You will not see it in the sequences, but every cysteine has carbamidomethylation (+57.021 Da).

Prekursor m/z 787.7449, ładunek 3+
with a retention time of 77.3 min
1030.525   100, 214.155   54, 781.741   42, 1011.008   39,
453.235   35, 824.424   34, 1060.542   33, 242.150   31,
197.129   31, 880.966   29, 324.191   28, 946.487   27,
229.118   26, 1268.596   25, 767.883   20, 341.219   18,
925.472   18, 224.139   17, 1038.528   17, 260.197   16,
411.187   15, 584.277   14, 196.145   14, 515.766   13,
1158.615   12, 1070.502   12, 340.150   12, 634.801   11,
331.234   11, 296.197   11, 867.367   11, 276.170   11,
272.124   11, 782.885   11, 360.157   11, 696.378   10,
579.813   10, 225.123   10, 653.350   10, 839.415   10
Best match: QLVEMLLNDFKPDEVCVALK
Confidence: firm
Other contenders: nothing close
Mods: only the fixed ones; Elemental formula: C105H173N25O32S2; Theoretical neutral mass: 2360.2120 Da; Precursor mass error: +0.4 ppm; Intensity explained: 78%; From protein: Pulmonary surfactant-associated protein B (PSYICH_LOCUS5570, A0A9P0CT77); Taxon: Psylliodes chrysocephalus; Observed mass: 2360.213 Da
Identified fragments: a2 = 214.155; b2-H2O = 224.139; b2-NH3 = 225.123; internal-VE = 229.118; b2 = 242.150; y2 = 260.197; internal-FK = 276.170; b3-NH3 = 324.191; y3 = 331.234; b3 = 341.219; internal-VEM = 360.157; b4-NH3 = 453.235; y9++ = 515.766; y10++ = 579.813; b5-NH3 = 584.277; y11++ = 653.350; b6-H2O = 696.378; y13++ = 767.883; precursor-H2O+++ = 781.741; y14++ = 824.424; y15++ = 880.966; y16++ = 946.487; y17++ = 1011.008; y9 = 1030.525; b9-H2O = 1038.528; y18++ = 1060.542; y10 = 1158.615

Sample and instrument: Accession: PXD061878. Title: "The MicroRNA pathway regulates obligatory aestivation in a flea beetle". Sample organism: Psylliodes chrysocephalus. The sample: material: whole body, adult females (pool of 4). Protein digestion was performed with trypsin. The instrument was Q Exactive, and the fragmentation method was HCD.